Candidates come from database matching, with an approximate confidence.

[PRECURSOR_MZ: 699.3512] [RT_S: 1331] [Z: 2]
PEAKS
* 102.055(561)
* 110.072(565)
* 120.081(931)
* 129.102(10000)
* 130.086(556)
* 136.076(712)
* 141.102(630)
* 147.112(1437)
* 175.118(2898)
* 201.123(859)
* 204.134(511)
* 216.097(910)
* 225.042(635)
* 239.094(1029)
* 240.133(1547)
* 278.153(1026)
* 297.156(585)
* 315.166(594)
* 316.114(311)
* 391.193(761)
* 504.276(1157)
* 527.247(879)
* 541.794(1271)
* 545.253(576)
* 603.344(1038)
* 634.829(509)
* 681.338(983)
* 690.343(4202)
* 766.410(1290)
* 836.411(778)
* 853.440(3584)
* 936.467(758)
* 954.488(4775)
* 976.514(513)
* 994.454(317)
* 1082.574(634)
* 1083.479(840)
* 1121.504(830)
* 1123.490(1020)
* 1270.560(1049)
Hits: {"EGEKTSYVLTDR": "99%"}
Monoisotopic mass: 1396.6834 Da | Precursor mass error: +3.2 ppm | Protein match: Alpha-mannosidase 2C1 (MAN2C1, Q9NTJ4) | Observed mass: 1396.688 Da | Residues the ladder does not order: G2-E3, T10-D11
Fragment assignments: 102.055 a1; 136.076 imm Y; 175.118 y1; 297.156 internal-GEK-H2O; 315.166 internal-GEK; 316.114 b3; 391.193 y3; 504.276 y4; 527.247 b5-H2O; 541.794 y9²⁺; 545.253 b5; 603.344 y5; 634.829 y11²⁺; 690.343 parent-H2O²⁺; 766.410 y6; 836.411 y7-NH3; 853.440 y7; 954.488 y8; 1082.574 y9

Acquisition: The material is from Homo sapiens. The sample: material: ejaculated spermatozoa. Digest: trypsin. The fragments were produced by HCD.